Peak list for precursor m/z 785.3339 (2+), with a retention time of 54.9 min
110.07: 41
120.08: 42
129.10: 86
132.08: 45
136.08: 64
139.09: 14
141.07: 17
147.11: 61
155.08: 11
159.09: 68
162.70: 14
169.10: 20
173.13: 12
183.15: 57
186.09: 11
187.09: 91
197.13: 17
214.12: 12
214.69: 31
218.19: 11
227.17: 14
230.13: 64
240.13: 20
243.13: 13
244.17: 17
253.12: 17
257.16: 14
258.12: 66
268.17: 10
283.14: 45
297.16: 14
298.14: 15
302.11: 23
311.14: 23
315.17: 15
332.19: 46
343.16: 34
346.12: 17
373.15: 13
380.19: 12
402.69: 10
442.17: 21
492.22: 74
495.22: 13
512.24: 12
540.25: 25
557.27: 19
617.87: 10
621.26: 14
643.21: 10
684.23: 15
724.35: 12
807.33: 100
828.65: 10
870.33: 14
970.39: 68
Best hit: AWDNLYGEEC(cam)GQK (confidence 99%)
Modified residues: carbamidomethylation on C10
Chemical formula: C67H96N18O24S
Explained intensity: 49%
Measured neutral mass: 1568.653 Da
Annotated peaks:
y1-18	129.10
imm(Y)	136.08
y1	147.11
imm(W)	159.09
a2	230.13
y2-18	257.16
b2	258.12
y3-17	315.17
y3	332.19
internal DNL	343.16
internal C(cam)GQ	346.12
b3	373.15
y4	492.22
y5	621.26
y7	807.33
y8	970.39

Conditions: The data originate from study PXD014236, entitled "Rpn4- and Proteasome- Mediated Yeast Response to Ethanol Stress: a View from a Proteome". This sample is of Saccharomyces cerevisiae origin. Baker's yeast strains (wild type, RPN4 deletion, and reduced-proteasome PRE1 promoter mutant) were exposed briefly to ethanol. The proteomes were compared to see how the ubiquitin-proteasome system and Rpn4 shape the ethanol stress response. Sample conditions: medium: YPD. Peptides were produced with trypsin as the protease. Acquisition instrument: Q Exactive HF.